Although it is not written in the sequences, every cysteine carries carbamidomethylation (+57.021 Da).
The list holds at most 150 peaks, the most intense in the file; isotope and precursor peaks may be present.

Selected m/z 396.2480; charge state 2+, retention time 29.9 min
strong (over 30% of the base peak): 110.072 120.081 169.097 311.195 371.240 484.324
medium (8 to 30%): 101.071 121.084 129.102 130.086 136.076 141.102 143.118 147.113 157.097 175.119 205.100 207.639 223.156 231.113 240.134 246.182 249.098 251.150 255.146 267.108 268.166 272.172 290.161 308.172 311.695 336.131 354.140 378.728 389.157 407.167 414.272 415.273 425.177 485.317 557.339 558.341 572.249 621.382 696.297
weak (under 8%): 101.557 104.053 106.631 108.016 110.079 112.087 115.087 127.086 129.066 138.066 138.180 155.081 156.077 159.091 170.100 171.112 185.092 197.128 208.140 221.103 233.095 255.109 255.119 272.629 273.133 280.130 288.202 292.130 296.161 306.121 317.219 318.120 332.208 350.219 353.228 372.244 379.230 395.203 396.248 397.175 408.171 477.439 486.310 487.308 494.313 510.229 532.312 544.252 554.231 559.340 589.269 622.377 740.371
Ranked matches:
1. GLHIVPR: 0.98
Precursor mass error: +0.1 ppm; Backbone bonds with an ion: 5 of 6; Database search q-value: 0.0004; Protein match: Chitinase domain-containing protein 1 (CHID1, Q9BWS9); Position in protein: 143-149; Species: Homo sapiens; Precursor neutral mass: 790.481 Da; Order not fixed by the main ion series: G1-L2
Peaks accounted for: 175.12 (y1 +R) | 272.17 (y2 +P) | 371.24 (y3 +V) | 484.32 (y4 +I) | 621.38 (y5 +H) | 311.20 (y5(2+)) | 171.11 (b2 +GL) | 308.17 (b3 +H) | 255.15 (y2-NH3) | 353.23 (y3-H2O) | 290.16 (b3-H2O) | 143.12 (a2) | 396.25 (prec(2+)) | 350.22 (internal HIV) | 110.07 (immonium H) | 112.09 (immonium R-NH3) | 311.70 (y5(2+) iso1) | 372.24 (y3 iso1)
Another precursor seems to contribute: EHSAFQAPAVK (3+, m/z 395.54): 147.11 (y1) | 246.18 (y2) | 267.11 (b2) | 317.22 (y3) | 354.14 (b3) | 414.27 (y4) | 425.18 (b4) | 572.25 (b5)

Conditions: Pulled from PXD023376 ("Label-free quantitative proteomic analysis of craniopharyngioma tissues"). The origin of the sample is Homo sapiens. Frozen tumor tissue digested with trypsin; label-free nanoLC-MS/MS on Ultimate 3000 RSLC with EASY-Spray C18 50 cm column coupled to Q Exactive Plus, data-dependent top-15 HCD acquisition. For digestion, trypsin was used. Instrument = Q Exactive Plus; fragmentation = HCD.